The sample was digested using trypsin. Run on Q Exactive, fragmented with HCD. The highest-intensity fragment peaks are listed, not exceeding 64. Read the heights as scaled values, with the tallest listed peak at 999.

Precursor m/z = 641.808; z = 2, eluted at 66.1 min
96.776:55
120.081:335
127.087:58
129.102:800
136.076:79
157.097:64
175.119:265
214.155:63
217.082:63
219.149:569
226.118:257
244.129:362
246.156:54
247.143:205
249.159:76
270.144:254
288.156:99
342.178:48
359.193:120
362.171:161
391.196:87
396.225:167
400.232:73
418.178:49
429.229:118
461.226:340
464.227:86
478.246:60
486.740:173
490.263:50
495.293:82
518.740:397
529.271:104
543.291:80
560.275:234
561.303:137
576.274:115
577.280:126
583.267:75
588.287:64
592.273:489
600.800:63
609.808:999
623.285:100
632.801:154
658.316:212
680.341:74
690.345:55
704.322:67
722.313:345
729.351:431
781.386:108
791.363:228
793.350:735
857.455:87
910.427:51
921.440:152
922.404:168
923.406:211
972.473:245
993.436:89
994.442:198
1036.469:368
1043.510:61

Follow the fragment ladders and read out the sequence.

For the precursor at m/z 641.808 in charge state 2+, the neutral mass is 1281.601 Da.

Reading the y ions from the C-terminus, with water plus a proton (19.018) as the start:
y1 175.119: +156.101 = R
y2 246.156: +71.037 = A
y4 464.227: +218.071 = maybe A + M(+15.99), or M + S; order not shown
y6 722.313: +258.086 = possibly E + E
y7 793.350: +71.037 = A
y8 921.440: +128.090 = K
y9 1036.469: +115.029 = D
Gap from the last y ion to MH+: 246.14 = maybe F + V; order not shown

The b series is read from the N-terminus and starts from a proton (1.007):
b2 247.143: +246.136 = maybe F + V; order not shown
b3 362.171: +115.028 = D
b4 490.263: +128.092 = K
b5 561.303: +71.040 = A
b6 690.345: +129.042 = E

Joining the ladders at b 690.345 and y 464.227: 129.04 = E

Partial sequence: [gap 246.136]DKAEE[gap 218.071]AR.

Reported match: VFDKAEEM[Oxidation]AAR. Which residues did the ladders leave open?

246.136 = VF (calculated 246.137)
218.071 = M[Oxidation]A (calculated 218.073)
Its calculated mass is 1281.602 Da, and the precursor gives 1281.601.

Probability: 0.99
Matched peaks: 120.081 immonium F, 175.119 y1+, 219.149 a2+, 244.129 internal DK, 246.156 y2+, 247.143 b2+, 362.171 b3+, 391.196 internal FDK, 400.232 y4-CH4SO+, 429.229 y8-CH4SO++, 461.226 y8++, 464.227 y4+, 486.740 y9-CH4SO++, 490.263 b4+, 518.740 y9++, 529.271 y5-CH4SO+, 543.291 b5-H2O+, 560.275 y10-CH4SO++, 561.303 b5+, 583.267 y10-H2O++, 592.273 y10++, 609.808 prec-CH4SO++, 632.801 prec-H2O++, 658.316 y6-CH4SO+, 690.345 b6+, 722.313 y6+, 729.351 y7-CH4SO+, 793.350 y7+, 921.440 y8+, 972.473 y9-CH4SO+, 1036.469 y9+